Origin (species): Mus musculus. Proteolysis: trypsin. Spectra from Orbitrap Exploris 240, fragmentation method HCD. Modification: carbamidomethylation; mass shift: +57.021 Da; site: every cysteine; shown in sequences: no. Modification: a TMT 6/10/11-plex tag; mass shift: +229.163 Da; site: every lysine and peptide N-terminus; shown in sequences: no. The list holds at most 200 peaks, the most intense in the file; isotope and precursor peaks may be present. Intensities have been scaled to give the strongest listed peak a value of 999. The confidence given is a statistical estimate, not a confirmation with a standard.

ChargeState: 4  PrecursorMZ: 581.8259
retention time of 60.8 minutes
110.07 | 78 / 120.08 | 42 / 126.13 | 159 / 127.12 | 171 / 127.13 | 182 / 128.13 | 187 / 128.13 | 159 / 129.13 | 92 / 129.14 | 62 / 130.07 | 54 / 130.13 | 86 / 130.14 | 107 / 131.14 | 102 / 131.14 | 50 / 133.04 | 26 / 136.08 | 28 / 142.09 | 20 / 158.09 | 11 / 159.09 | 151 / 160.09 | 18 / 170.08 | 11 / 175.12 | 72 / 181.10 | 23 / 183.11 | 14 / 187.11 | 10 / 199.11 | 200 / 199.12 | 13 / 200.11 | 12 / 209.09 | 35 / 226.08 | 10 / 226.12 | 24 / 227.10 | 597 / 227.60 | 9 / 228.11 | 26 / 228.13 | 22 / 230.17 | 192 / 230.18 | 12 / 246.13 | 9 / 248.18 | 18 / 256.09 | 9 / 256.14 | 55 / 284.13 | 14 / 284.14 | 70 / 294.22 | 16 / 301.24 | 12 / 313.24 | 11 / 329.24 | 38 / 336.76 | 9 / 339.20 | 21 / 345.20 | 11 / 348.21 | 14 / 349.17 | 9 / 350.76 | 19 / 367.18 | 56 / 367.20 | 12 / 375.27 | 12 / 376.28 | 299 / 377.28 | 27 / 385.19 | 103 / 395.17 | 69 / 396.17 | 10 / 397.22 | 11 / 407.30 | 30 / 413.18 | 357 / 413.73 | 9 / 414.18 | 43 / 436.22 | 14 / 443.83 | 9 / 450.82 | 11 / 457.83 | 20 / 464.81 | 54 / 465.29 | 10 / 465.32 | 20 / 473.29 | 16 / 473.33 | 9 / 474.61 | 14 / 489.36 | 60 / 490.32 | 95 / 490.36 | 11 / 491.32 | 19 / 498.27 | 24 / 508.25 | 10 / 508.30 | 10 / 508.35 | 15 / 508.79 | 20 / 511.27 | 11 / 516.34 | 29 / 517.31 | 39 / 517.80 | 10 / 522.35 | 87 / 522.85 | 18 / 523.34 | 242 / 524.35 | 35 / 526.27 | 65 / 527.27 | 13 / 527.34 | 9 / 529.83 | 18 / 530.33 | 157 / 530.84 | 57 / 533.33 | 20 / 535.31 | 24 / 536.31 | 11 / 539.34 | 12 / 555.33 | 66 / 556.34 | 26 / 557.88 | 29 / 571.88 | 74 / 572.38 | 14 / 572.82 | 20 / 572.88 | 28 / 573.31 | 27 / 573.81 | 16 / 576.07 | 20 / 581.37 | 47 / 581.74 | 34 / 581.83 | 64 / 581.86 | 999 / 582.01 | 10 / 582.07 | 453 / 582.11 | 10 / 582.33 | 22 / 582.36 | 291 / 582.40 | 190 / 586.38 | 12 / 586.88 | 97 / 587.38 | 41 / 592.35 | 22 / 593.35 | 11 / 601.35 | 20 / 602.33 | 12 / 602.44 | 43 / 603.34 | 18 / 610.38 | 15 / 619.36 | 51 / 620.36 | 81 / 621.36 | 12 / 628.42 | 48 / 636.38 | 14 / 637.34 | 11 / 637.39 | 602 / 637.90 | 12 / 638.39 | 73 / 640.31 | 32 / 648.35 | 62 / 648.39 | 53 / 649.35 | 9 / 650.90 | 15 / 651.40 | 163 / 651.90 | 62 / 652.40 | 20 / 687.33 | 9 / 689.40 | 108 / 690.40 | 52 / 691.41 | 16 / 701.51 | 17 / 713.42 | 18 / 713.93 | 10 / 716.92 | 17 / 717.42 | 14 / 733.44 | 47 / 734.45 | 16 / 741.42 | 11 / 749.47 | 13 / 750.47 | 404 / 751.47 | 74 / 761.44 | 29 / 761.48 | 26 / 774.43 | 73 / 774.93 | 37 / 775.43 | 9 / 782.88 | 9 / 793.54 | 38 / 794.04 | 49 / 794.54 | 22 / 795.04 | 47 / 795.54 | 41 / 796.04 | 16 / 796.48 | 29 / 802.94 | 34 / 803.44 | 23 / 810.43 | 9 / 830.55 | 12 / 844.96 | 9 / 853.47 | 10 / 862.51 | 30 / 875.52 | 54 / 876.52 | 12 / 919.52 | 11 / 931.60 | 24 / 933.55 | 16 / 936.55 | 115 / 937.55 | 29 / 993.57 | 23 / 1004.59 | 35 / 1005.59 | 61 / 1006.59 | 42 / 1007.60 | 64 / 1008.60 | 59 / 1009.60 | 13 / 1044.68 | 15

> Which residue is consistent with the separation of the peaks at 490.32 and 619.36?
The spacing of 129.04 matches glutamate (E), whose residue mass is 129.04.

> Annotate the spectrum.
y1 376.28, y2 490.32, y3 619.36, b4²⁺ 464.81, b5²⁺ 530.33, b6²⁺ 586.88, b7²⁺ 651.40, b8²⁺ 716.92, b9²⁺ 774.43, b10²⁺ 802.94, b11²⁺ 853.47, y2-NH3 473.29, y3-H2O 601.35, y3-NH3 602.33, p⁴⁺ 581.83, p³⁺ 775.43, tag ion 230.17, reporter 126.13, reporter 127.12, reporter 127.13, reporter 128.13, reporter 128.13, reporter 129.13, reporter 129.14, reporter 130.13, reporter 130.14, reporter 131.14, reporter 131.14, y1 isotope 377.28, b4²⁺ isotope 465.32, y2 isotope 491.32, b5²⁺ isotope 530.84, b6²⁺ isotope 587.38, b7²⁺ isotope 651.90, b7²⁺ 2nd isotope 652.40, b8²⁺ isotope 717.42, b9²⁺ isotope 774.93, b10²⁺ isotope 803.44

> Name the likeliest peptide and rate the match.
IDKLMIEMDGTENK - almost certain

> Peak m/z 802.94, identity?
At m/z 802.94: b10²⁺, corresponding to the first 10 residues (IDKLMIEMDG), charge 2+.

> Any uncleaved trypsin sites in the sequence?
It contains 1, located after K3.

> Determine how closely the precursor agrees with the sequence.
The m/z calculates to 581.8257, so the error is +0.4 ppm.